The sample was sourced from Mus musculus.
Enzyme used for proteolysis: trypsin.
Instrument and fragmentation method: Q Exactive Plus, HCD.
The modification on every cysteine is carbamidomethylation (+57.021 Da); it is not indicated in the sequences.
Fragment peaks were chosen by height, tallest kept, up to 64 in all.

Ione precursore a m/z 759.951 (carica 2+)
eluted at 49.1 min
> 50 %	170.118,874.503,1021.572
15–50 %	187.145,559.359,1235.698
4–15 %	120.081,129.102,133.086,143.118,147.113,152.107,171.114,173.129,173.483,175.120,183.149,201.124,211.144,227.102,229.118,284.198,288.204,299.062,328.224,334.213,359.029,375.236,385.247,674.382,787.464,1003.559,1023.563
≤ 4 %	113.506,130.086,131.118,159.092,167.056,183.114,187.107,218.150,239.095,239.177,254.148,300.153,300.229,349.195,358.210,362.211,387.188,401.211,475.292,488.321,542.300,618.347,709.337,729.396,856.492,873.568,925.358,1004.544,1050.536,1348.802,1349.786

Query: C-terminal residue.
R (arginine).

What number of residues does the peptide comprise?
It has 13 residues.

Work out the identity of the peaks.
175.120 (y1 +R), 288.204 (y2 +L), 375.236 (y3 +S), 488.321 (y4 +L), 559.359 (y5 +A), 674.382 (y6 +D), 787.464 (y7 +L), 874.503 (y8 +S), 1021.572 (y9 +F), 1235.698 (y10 +K[+86.0368]), 1348.802 (y11 +L), 171.114 (b2 +GL), 284.198 (b3 +L), 358.210 (y3-NH3), 856.492 (y8-H2O), 1003.559 (y9-H2O), 1004.544 (y9-NH3), 143.118 (a2), 173.129 (internal-SL-CO), 183.114 (internal-SL-H2O), 201.124 (internal-SL), 229.118 (internal-LD), 300.229 (internal-LK[+86.0368]-CO), 328.224 (internal-LK[+86.0368]), 334.213 (internal-K[+86.0368]F-CO), 362.211 (internal-K[+86.0368]F), 385.247 (internal-ALSL), 387.188 (internal-SLDA), 475.292 (internal-LK[+86.0368]F), 120.081 (immonium F)

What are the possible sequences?
GLLK[+86.0368]FSLDALSLR, 0.90

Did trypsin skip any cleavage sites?
No missed sites.

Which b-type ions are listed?
b2 and b3.

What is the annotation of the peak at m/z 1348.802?
m/z 1348.802 is labelled y11, which refers to the last 11 residues (LKFSLDALSLR), charge 1+.

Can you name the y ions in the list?
y1, y2, y3, y4, y5, y6, y7, y8, y9, y10 and y11.